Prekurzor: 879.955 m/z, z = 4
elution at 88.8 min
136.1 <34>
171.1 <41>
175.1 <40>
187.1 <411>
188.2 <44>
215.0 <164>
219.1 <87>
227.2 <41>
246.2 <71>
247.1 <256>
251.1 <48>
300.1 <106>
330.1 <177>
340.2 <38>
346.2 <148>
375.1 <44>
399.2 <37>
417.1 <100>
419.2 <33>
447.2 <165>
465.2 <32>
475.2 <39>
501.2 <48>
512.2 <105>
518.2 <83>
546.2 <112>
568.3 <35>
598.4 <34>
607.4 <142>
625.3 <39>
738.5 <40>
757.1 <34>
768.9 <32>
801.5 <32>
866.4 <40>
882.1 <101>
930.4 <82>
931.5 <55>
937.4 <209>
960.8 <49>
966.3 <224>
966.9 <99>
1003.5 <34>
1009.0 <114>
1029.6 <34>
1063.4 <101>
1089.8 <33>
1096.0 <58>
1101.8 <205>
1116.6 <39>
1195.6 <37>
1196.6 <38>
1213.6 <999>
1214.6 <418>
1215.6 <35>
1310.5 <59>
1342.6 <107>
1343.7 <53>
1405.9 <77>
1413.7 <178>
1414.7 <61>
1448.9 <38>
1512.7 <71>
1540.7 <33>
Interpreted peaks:
m/z 175.1: y(1)
m/z 246.2: y(2)
m/z 375.1: y(3)
m/z 512.2: y(4)
m/z 625.3: y(5)
m/z 738.5: y(6)
m/z 866.4: y(7)
m/z 1195.6: y(10)
m/z 598.4: y(10)²⁺
m/z 1310.5: y(11)
m/z 768.9: y(13)²⁺
m/z 882.1: y(15)²⁺
m/z 937.4: y(24)³⁺
m/z 1448.9: y(25)²⁺
m/z 966.3: y(25)³⁺
m/z 1009.0: y(26)³⁺
m/z 1101.8: y(28)³⁺
m/z 215.0: b(2)
m/z 330.1: b(3)
m/z 247.1: b(4)²⁺
m/z 1540.7: b(13)
m/z 607.4: y(5)-H2O
m/z 475.2: b(4)-H2O
m/z 187.1: a(2)
m/z 465.2: a(4)
m/z 1063.4: y(27)³⁺ or y(9)-H2O
m/z 136.1: imm(Y)
Potential peptides:
- TLDYQSPLTTTRYTLPELLDNSQQLIHEAR (99%)
Mods: none | Monoisotopic mass: 3515.7896 Da | Observed mass: 3515.791 Da | Stretches of unproven order: T1-L2, P7-Y13, T14-L15, P16-E17, N21-Q23

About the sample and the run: Digestion protease: trypsin. The instrument in this experiment was Orbitrap Fusion; ions were fragmented by HCD. Low-resolution MS/MS; allow 0.5 m/z on fragment masses.